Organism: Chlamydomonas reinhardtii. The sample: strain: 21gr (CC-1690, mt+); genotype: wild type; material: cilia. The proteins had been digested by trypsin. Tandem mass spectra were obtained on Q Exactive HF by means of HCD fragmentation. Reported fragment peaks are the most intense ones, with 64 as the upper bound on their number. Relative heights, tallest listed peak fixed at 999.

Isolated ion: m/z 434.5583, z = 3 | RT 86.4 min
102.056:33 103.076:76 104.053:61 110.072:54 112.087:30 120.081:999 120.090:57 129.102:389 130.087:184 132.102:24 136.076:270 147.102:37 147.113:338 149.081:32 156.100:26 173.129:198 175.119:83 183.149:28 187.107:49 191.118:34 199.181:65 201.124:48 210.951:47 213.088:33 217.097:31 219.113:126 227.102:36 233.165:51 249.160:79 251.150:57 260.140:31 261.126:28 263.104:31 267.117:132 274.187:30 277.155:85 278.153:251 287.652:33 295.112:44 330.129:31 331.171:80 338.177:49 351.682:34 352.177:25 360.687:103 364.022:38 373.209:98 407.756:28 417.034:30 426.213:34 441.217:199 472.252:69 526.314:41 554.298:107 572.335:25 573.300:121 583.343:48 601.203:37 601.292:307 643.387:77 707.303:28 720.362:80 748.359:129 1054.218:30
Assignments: 102.056 = imm(E) | 104.053 = imm(M) | 112.087 = imm(R-NH3) | 120.081 = imm(F) | 129.102 = y_1-H2O | 130.087 = y_1-NH3 | 136.076 = imm(Y) | 147.113 = y_1 | 173.129 = a_2 | 201.124 = b_2 | 249.160 = internal LY-CO | 261.126 = y_2-NH3 | 267.117 = internal YM-CO | 277.155 = internal LY | 278.153 = y_2 | 295.112 = internal YM | 441.217 = y_3 | 472.252 = b_4 | 554.298 = y_4 | 573.300 = a_5 | 601.292 = b_5 | 720.362 = a_6 | 748.359 = b_6
Matches:
* SLRDEFLYMK (confident)
Theoretical neutral mass: 1300.6486 Da
Bond coverage: 7 of 9
Organism: Chlamydomonas reinhardtii
Order not fixed by the main ion series: S1-L2, R3-D4